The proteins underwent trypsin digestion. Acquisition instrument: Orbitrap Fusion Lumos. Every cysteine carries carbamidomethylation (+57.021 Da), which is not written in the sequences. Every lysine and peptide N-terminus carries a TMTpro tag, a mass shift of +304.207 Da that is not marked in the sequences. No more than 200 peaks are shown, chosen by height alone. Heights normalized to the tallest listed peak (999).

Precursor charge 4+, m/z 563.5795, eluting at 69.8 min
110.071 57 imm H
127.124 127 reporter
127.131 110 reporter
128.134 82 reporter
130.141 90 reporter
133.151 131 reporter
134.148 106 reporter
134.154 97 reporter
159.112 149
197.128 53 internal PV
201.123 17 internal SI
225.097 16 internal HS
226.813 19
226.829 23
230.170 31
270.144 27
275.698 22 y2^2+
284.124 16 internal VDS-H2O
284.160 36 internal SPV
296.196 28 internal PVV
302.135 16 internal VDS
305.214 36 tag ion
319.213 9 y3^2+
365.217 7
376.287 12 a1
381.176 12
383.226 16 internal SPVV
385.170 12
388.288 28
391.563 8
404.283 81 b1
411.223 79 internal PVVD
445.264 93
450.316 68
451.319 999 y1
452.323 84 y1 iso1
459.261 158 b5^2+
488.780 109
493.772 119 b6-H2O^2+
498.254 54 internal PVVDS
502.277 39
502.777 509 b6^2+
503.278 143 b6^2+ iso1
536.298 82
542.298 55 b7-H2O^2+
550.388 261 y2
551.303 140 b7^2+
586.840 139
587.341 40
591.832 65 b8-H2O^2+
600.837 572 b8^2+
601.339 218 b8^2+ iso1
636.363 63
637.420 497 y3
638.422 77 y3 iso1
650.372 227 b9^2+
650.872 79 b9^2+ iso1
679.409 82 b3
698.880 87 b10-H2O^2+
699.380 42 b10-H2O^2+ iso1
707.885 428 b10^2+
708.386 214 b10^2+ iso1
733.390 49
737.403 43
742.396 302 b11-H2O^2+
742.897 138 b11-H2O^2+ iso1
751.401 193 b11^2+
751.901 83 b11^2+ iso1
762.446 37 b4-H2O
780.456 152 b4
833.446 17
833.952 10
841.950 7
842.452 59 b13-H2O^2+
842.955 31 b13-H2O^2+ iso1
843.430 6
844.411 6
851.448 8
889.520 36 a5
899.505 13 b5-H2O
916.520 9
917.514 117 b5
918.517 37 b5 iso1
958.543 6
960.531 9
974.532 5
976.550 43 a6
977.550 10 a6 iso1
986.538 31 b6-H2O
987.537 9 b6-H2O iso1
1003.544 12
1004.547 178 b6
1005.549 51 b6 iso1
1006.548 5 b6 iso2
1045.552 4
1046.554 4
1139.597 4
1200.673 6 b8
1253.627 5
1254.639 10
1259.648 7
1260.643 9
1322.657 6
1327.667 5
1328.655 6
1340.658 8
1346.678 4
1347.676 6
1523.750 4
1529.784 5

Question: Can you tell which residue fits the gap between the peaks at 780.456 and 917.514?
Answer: The difference is 137.058, which corresponds to histidine (H), residue mass 137.059.

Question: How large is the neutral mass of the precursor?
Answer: Neutral mass: 2250.289 Da; formula: (m/z − 1.00728) × 4.

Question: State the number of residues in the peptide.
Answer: 15 amino acid residues.

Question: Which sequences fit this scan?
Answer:
#1 VFQTHSPVVDSISVK (0.99)

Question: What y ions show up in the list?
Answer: y1, y2 and y3.

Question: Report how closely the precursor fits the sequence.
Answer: The error is +0.9 ppm, given a calculated m/z of 563.5790.

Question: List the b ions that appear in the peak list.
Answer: b1, b3, b4, b5, b6, b7, b8, b9, b10 and b11.